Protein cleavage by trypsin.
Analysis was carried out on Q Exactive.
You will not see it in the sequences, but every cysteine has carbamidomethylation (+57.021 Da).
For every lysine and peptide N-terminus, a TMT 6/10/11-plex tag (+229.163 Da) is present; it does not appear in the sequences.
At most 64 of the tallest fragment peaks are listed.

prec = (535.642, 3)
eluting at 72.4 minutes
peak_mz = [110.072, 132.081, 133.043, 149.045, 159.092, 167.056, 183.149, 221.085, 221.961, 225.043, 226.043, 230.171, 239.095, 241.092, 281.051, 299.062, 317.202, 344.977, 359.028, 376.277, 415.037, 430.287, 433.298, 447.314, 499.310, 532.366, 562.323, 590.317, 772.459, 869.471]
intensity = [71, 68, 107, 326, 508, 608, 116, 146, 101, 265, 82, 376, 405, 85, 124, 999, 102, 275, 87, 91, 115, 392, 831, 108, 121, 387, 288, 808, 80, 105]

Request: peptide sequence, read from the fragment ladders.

The precursor has m/z 535.642 and charge 3+, which gives a neutral mass of 1603.904 Da.

With water plus a proton (19.018) as the starting point, the y ladder from the C-terminus reads:
y1 376.277: +357.259 = K(+229.16)
y2 433.298: +57.021 = G
y3 532.366: +99.068 = V
Going from the last y ion to the whole peptide (MH+): 1072.55 = a gap, not read here

With a proton (1.007) as the starting point, the b ladder from the N-terminus reads:
b1 317.202: +316.195 = S with the terminal +229.16
b2 430.287: +113.085 = L/I
b3 590.317: +160.030 = C(+57.02)

Given the precursor mass, the b ion at 590.317 and the y ion at 532.366 break bonds that are 483.24 apart: a gap, not read here

Result: SLC(483.24 Da)VGK, incomplete where a mass is shown. I and L are not distinguished.

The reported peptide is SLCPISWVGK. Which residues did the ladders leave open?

PISW accounts for the 483.24 gap (calc. 483.248).
Whole peptide: calculated 1603.916 Da, measured 1603.904.

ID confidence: very high
Ion assignments: 433.298 -> y2; 590.317 -> b3; 159.092 -> W immonium; 430.287 -> b2; 532.366 -> y3; 230.171 -> cleaved tag; 562.323 -> a3; 499.310 -> y7-H2O(2+); 133.043 -> C(cam) immonium; 869.471 -> b6-H2O; 317.202 -> b1; 376.277 -> y1